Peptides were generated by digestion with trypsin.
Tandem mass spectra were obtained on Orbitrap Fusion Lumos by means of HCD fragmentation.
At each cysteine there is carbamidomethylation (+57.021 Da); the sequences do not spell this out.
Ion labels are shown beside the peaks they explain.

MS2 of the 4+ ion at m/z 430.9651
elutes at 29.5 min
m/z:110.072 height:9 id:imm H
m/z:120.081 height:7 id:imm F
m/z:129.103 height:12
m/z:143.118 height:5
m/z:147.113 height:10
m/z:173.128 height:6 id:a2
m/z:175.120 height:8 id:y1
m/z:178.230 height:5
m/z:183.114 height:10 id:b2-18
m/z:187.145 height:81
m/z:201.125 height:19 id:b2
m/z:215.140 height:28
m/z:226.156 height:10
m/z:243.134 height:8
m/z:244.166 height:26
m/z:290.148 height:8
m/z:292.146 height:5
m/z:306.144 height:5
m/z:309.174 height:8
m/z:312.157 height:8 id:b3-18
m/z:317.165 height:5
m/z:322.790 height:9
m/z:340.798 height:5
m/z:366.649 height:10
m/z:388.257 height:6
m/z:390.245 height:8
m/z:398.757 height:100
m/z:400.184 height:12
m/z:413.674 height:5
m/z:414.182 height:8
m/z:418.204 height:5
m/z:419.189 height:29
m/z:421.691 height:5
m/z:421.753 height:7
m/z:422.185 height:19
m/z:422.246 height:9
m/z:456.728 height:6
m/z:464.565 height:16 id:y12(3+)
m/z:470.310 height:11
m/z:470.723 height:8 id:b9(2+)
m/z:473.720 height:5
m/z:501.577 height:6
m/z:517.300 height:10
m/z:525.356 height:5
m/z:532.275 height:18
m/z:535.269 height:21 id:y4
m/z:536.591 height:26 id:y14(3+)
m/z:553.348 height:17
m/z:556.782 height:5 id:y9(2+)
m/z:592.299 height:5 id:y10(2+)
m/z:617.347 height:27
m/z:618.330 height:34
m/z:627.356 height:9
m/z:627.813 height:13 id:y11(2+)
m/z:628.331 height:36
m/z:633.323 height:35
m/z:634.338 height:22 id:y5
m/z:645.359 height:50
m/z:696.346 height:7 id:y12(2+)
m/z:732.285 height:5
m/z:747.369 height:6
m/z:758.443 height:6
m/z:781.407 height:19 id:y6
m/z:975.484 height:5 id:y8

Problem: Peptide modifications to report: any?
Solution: No, none to report.

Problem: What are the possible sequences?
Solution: ISEHAAHGHFVTCVR (0.99)

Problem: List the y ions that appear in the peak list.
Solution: y1, y4, y5, y6, y8, y9, y10, y11, y12 and y14.

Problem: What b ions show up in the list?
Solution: b2 and b9.

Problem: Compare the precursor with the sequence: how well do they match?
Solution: From the calculated m/z, 430.9639, an error of +2.9 ppm follows.